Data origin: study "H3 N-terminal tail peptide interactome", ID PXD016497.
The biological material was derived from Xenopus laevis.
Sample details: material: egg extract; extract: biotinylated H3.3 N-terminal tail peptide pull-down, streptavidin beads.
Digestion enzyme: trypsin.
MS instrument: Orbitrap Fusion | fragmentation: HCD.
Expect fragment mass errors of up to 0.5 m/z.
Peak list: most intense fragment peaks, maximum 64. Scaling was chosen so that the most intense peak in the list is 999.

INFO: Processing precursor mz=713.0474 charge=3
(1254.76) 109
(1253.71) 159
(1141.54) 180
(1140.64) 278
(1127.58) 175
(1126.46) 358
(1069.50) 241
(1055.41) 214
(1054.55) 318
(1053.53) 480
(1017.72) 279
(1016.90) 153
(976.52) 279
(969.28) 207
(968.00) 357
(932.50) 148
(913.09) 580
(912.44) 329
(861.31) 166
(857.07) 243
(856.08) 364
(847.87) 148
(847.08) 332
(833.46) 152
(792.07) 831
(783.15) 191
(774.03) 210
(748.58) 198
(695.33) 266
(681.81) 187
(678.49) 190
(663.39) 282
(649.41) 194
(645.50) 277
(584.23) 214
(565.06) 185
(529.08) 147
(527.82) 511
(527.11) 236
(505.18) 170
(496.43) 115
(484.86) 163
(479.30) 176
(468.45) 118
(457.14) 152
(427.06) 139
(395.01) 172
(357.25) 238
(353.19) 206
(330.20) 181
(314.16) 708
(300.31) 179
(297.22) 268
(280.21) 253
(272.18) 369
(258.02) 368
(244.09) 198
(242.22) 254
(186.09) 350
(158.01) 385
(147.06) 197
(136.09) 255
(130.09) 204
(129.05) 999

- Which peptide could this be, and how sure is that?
  NAQLQSLELAHADQLTKEK
Confidence: almost certain, 99%
Other candidates: n/a

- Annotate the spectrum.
  129.05  y1-H2O
147.06  y1
158.01  a2
186.09  b2
297.22  b3-NH3
314.16  b3
427.06  b4
505.18  y4
748.58  y13^2+
792.07  y14^2+
856.08  y15^2+
861.31  y7
912.44  y16^2+
932.50  y8
976.52  y17^2+
1069.50  y9
1140.64  y10
1141.54  y10 M+1
1253.71  y11
1254.76  y11 M+1

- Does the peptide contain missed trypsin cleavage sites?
  The sequence shows 1: after K17.